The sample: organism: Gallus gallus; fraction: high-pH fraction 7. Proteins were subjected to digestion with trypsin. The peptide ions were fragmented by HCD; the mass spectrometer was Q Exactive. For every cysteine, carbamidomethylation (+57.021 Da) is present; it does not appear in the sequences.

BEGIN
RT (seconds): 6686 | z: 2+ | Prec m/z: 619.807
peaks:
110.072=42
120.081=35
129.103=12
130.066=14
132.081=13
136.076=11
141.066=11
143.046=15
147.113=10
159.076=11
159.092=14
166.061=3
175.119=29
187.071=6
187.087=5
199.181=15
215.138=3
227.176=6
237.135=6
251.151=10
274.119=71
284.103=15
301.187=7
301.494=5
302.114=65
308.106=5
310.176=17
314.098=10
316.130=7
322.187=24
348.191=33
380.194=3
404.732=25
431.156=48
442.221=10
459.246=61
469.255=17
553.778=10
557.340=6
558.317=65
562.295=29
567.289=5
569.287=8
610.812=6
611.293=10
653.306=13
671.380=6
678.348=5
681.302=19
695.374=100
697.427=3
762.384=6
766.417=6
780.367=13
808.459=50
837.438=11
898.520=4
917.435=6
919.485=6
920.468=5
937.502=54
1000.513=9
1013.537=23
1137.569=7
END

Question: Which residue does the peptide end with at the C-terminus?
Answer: R, arginine.

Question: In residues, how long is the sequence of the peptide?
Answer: 9 amino acid residues.

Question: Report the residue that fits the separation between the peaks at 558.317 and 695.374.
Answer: It works out to 137.057, which fits histidine (H) (residue mass 137.059).

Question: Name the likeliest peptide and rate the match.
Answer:
- DWELHVHFR: firm

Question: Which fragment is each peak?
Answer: 175.119 (y1); 322.187 (y2); 459.246 (y3); 558.317 (y4); 695.374 (y5); 348.191 (y5 2+); 808.459 (y6); 404.732 (y6 2+); 937.502 (y7); 469.255 (y7 2+); 562.295 (y8 2+); 302.114 (b2); 431.156 (b3); 681.302 (b5); 780.367 (b6); 917.435 (b7); 442.221 (y3-NH3); 678.348 (y5-NH3); 919.485 (y7-H2O); 920.468 (y7-NH3); 553.778 (y8-NH3 2+); 284.103 (b2-H2O); 274.119 (a2); 653.306 (a5); 611.293 (precursor-NH3 2+); 237.135 (int HV); 251.151 (int LH); 316.130 (int WE); 380.194 (int ELH); 110.072 (imm H); 120.081 (imm F); 159.092 (imm W)

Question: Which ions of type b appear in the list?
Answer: b2, b3, b5, b6 and b7.

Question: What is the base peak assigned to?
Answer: Peak m/z 695.374 -> y5: the last 5 residues (HVHFR), charge 1+.

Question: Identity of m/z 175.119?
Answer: m/z 175.119 is due to y1, that is, the last residue (R), charge 1+.